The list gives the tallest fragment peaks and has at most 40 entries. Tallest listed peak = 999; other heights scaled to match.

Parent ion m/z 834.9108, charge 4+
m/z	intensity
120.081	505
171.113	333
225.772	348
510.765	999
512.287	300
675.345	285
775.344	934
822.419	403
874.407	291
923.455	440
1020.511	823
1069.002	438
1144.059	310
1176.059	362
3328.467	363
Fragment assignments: 512.287 [y4], 675.345 [y5], 822.419 [y6], 923.455 [y7], 1020.511 [y8], 510.765 [y8^2], 171.113 [b2], 775.344 [b8], 120.081 [immonium F]
Peptide call: IGSESSVDLVTIAQAM(ox)HWFDLPTFYEHVK
Conf.: 90%
PTMs: oxidation on M16 | Calculated monoisotopic mass: 3335.6173 Da | Share of listed intensity explained: 70% | Source protein: Methyltransferase type 11 domain-containing protein (LOC101256176, A0A3Q7G067) | Position in protein: 95-123 | Species: Solanum lycopersicum | Measured neutral mass: 3335.614 Da

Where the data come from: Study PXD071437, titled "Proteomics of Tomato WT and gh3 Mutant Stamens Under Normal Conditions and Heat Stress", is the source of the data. Species: Solanum lycopersicum. Conditions of this sample: strain: Micro-Tom; material: stamens from 10 mm floral buds. The digestion used trypsin. MS used: Q Exactive.